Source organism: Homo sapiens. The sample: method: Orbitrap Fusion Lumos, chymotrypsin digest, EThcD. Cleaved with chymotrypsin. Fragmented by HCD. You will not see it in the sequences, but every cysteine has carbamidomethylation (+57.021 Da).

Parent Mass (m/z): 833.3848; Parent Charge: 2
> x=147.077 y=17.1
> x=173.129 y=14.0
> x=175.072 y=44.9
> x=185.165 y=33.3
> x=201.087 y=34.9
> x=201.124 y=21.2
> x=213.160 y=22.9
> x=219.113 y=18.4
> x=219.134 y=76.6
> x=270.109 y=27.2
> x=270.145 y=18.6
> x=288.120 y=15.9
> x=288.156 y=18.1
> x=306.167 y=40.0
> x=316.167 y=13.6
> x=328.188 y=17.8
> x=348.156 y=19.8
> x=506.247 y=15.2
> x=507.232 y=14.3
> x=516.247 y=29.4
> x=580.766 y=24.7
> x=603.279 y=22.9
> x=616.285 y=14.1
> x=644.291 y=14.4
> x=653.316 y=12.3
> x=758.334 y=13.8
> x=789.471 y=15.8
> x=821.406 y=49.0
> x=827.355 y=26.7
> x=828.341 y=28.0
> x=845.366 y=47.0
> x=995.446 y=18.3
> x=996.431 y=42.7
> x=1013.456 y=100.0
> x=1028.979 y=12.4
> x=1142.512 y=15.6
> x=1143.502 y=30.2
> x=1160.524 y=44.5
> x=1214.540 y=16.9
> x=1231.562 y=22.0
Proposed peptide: VLDSNDNSPAFAESSL
Posterior probability: 0.99
Runners-up: none in contention
Modifications: none; Elemental formula: C70H108N18O29; Monoisotopic mass: 1664.7530 Da; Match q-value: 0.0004; Protein match: Protocadherin-12 (PCDH12, Q9NPG4); Protein's organism: Homo sapiens; Specificity: one end was not made by the enzyme
Peak identities: 219.13: y_2 | 306.17: y_3 | 506.25: y_5 | 653.32: y_6 | 821.41: y_8 | 213.16: b_2 | 328.19: b_3 | 644.29: b_6 | 758.33: b_7 | 845.37: b_8 | 1013.46: b_10 | 1160.52: b_11 | 1231.56: b_12 | 201.12: y_2-H2O | 288.16: y_3-H2O | 827.36: b_8-H2O | 828.34: b_8-NH3 | 995.45: b_10-H2O | 996.43: b_10-NH3 | 1142.51: b_11-H2O | 1143.50: b_11-NH3 | 1214.54: b_12-NH3 | 185.17: a_2 | 147.08: int SS-CO | 175.07: int SS | 201.09: int AE | 219.11: int AF | 270.11: int AES-H2O | 288.12: int AES | 316.17: int PAF | 348.16: int FAE | 516.25: int PAFAE | 603.28: int PAFAES